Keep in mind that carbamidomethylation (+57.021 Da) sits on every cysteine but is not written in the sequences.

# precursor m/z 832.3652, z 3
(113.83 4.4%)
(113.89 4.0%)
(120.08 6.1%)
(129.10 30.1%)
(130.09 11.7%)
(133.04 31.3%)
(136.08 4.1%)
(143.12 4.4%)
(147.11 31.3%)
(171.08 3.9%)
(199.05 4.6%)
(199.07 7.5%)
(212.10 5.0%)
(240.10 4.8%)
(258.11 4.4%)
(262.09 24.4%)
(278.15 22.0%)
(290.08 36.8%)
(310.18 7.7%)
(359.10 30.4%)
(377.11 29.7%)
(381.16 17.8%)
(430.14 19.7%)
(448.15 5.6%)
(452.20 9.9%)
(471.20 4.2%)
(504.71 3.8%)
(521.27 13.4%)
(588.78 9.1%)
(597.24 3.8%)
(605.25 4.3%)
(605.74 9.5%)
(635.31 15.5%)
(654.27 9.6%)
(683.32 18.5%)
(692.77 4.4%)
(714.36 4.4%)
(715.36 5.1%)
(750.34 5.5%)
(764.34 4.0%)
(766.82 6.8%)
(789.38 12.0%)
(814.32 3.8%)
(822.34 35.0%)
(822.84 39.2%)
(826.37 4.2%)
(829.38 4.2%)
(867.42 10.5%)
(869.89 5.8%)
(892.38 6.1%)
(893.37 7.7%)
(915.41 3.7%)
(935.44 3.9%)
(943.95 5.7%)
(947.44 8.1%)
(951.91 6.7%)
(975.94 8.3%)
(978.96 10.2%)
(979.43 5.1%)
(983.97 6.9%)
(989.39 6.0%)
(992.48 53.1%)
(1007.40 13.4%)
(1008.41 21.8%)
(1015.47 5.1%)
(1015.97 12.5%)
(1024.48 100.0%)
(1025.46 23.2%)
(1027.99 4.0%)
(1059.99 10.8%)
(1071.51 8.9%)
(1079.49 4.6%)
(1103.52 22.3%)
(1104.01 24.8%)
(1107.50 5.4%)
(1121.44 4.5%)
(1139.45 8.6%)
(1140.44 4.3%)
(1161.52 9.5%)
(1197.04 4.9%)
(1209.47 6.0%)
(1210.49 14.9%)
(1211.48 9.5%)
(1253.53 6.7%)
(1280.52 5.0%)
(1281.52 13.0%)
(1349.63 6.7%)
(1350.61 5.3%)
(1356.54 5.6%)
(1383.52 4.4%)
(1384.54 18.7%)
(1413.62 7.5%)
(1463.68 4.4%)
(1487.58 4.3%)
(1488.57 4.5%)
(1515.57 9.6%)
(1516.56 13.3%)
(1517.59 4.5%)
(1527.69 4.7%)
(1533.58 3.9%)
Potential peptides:
1. CESAPGCGVWQRPM(ox)IDNPNYK (99%)
Modifications: oxidation on M14 | Theoretical neutral mass: 2494.0828 Da | Matched intensity: 49% | Bond coverage: 13 of 20 | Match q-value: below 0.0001 | Neutral mass: 2494.074 Da
Assignments: 1024.48 -> y17^2; 992.48 -> y17-CH4SO^2; 290.08 -> b2; 147.11 -> y1; 133.04 -> a1; 359.10 -> b3-H2O; 129.10 -> y1-H2O; 377.11 -> b3; 262.09 -> a2; 1103.52 -> y19^2; 430.14 -> b4-H2O; 635.31 -> y5; 521.27 -> y4; 1015.97 -> y17-NH3^2; 789.38 -> y12^2; 130.09 -> y1-NH3; 1059.99 -> y18^2; 867.42 -> y14^2; 1071.51 -> y19-CH4SO^2; 975.94 -> y16^2; 947.44 -> y15^2; 310.18 -> y2; 943.95 -> y16-CH4SO^2; 448.15 -> b4; 750.34 -> y6; 1107.50 -> y9; 1015.47 -> y17-H2O^2; 826.37 -> parent-H2O^3; 471.20 -> int(PGCGV); 136.08 -> Y immonium; 1027.99 -> y18-CH4SO^2

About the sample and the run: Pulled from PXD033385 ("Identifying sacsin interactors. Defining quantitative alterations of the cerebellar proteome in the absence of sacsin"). Species in the dataset: Homo sapiens and Mus musculus. Sample details: strain: C57BL/6; material: cerebellum; genotype: wild type; extract: whole tissue lysate (8 M urea); method: Orbitrap Exploris 480. Protease: trypsin. Fragmentation method: HCD.